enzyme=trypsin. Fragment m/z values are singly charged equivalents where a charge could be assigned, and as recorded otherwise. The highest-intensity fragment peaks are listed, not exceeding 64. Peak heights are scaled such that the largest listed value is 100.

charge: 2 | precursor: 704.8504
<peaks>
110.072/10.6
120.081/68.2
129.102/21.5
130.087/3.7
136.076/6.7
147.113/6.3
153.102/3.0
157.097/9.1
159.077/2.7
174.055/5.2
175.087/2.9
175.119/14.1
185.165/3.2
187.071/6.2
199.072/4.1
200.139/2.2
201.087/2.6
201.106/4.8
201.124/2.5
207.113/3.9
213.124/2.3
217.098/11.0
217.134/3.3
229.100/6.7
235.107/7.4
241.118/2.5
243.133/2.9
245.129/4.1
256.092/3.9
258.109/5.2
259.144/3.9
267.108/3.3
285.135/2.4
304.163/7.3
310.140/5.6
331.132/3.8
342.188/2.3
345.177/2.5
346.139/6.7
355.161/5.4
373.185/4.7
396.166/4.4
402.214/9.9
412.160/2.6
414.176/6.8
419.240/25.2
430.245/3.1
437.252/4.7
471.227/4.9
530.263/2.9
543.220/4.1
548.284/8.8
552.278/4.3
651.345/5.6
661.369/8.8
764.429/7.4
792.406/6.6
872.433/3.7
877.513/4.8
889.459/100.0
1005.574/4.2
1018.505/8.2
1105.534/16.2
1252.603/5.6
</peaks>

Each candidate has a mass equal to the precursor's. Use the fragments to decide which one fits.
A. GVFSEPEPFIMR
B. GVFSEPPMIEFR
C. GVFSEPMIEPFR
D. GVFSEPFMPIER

C fits best. b and y ions that find a matching peak: 9 for A, 8 for B, 11 for C and 8 for D.

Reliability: very high, 99%
Interpreted peaks:
ion	m/z
F immonium	120.081
a2	129.102
b2	157.097
y1	175.119
PM-CO internal	201.106
FS-CO internal	207.113
FS-H2O internal	217.098
PF-CO internal	217.134
PM internal	229.100
FS internal	235.107
IE internal	243.133
PF internal	245.129
b3	304.163
PMI internal	342.188
b4-H2O	373.185
y3-NH3	402.214
y3	419.240
EPMI internal	471.227
y4	548.284
y5	661.369
y6	792.406
y7-NH3	872.433
y7	889.459
y8	1018.505
y9	1105.534
y10	1252.603